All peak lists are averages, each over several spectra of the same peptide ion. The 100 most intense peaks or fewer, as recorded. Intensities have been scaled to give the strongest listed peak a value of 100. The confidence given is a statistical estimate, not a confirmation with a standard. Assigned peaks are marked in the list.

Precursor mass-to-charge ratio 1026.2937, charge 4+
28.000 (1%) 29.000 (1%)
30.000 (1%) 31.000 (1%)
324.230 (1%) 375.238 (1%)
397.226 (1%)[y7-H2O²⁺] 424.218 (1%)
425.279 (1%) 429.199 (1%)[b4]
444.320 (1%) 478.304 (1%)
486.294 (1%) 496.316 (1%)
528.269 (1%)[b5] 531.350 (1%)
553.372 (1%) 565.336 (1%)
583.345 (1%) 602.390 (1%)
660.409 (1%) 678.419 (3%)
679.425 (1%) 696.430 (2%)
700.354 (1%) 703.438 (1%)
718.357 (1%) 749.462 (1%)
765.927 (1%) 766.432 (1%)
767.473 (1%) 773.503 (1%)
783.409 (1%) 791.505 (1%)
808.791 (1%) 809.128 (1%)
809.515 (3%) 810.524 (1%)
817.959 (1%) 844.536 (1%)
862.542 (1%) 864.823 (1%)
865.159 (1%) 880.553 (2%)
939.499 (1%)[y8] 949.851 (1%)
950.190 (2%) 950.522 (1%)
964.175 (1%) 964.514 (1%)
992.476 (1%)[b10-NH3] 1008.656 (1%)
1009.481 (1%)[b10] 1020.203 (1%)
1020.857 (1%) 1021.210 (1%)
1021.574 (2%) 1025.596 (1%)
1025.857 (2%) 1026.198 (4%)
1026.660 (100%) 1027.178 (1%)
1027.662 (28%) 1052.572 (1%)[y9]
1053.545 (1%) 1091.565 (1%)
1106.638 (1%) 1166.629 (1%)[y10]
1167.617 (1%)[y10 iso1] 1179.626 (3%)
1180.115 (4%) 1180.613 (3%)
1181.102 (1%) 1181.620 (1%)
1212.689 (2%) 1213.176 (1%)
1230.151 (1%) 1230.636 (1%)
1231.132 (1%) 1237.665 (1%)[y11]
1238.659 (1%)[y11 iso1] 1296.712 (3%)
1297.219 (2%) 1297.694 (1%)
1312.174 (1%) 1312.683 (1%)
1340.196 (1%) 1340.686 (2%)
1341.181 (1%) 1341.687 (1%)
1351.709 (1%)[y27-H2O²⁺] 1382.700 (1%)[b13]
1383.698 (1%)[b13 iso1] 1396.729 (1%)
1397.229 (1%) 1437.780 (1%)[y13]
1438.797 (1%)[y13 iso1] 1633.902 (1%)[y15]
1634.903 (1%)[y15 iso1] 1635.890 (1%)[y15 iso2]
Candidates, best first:
1. GIEEVGPNNVPYIVATITSNSAGGQPVSLANLKVMYSIAK - 90%
Modified residues: none
Formula: C182H297N47O58S
Calculated mass: 4101.1456 Da
Cleavages seen: 10 of 39
Order taken from the database: G1-E4, G6-V10, P11-I13, V14-Q25, P26-V27, S28-L29, K33-K40

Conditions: organism=Escherichia coli. Fragmentation used: HCD.